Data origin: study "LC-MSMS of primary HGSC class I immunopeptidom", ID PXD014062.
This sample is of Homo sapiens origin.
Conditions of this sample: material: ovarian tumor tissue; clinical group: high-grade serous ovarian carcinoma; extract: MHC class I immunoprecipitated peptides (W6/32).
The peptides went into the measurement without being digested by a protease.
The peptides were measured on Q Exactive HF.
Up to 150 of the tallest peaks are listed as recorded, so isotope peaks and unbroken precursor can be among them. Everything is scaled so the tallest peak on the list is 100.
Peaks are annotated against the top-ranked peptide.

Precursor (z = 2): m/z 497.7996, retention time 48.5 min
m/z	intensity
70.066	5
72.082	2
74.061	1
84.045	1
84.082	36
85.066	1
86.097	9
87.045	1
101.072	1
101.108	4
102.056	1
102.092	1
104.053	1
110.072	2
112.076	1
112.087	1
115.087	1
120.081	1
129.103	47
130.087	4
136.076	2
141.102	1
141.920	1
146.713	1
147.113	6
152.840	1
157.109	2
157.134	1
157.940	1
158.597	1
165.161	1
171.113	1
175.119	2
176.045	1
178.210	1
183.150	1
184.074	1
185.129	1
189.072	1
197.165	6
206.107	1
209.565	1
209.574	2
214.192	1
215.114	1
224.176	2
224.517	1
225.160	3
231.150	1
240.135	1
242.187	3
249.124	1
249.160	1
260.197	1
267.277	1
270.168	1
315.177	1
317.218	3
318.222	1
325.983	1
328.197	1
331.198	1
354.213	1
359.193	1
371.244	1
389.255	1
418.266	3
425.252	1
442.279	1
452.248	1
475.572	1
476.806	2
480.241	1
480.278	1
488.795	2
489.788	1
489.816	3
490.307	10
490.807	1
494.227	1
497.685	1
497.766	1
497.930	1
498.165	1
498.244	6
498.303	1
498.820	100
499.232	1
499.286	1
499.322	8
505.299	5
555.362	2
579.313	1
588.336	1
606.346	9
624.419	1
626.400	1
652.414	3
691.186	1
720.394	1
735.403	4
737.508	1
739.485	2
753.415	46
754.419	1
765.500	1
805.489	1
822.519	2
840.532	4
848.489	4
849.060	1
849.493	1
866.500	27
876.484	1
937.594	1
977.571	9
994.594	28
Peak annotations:
y1: 147.11
y2: 260.20
y3: 317.22
y4: 418.27
y5: 505.30
y6: 606.35
y7: 753.42
y8: 866.50
b2: 242.19
b3: 389.26
b4: 490.31
b7: 735.40
b8: 848.49
y1-H2O: 129.10
y1-NH3: 130.09
y6-H2O: 588.34
b2-H2O: 224.18
b2-NH3: 225.16
b3-H2O: 371.24
a1: 101.11
a2: 214.19
parent-H2O 2+: 488.80
parent: 994.59
int GL: 171.11
int FT: 249.12
int STGL: 359.19
imm T: 74.06
imm K-NH3: 84.08
imm L/I: 86.10
imm F: 120.08
y3 isotope: 318.22
y7 isotope: 754.42
b8 isotope: 849.49
Matches:
* KLFTSTGLK (very high)
Calculated monoisotopic mass: 993.5859 Da | Share of listed intensity explained: 56% | Measured neutral mass: 993.585 Da